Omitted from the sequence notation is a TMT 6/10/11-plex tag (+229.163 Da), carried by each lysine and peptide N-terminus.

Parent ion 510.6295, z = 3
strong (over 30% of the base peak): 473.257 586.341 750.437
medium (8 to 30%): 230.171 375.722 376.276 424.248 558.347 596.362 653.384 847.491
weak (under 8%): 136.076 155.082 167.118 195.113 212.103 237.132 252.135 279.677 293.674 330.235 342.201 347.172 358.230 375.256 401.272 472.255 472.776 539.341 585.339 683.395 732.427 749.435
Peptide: QDLPPPGGYK
Certainty: very strong, 99%
Runners-up: n/a
Modifications: only the fixed ones
Formula: C65[13C]8H114N14[15N]2O19
Theoretical neutral mass: 1528.8655 Da
Intensity explained: 95%
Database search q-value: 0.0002
From protein: NADH dehydrogenase [ubiquinone] 1 alpha subcomplex subunit 13 (ND-B16.6, Q9W402)
Organism: Drosophila melanogaster
Order taken from the database: none
Explained peaks: 136.076 (Imm-Y); 155.082 (PG internal); 167.118 (PP-CO internal); 195.113 (PP internal); 212.103 (PGG internal); 230.171 (tag ion); 252.135 (PPG internal); 330.235 (a(1)); 358.230 (b(1)); 375.722 (y(5)++); 376.276 (y(1)); 424.248 (y(6)++); 472.776 (y(7)++); 473.257 (b(2)); 539.341 (y(2)); 558.347 (a(3)); 586.341 (b(3)); 596.362 (y(3)); 653.384 (y(4)); 683.395 (b(4)); 750.437 (y(5)); 847.491 (y(6))

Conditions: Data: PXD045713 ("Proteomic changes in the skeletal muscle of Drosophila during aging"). In terms of species, the sample is from Drosophila melanogaster. The sample: run type: fraction series; strain: w1118; material: thorax (skeletal muscle), male; mixed conditions: age 1 week and 8 weeks; fraction: 15. The proteins had been digested by trypsin. Mass spectrometer Orbitrap Fusion, fragmentation HCD.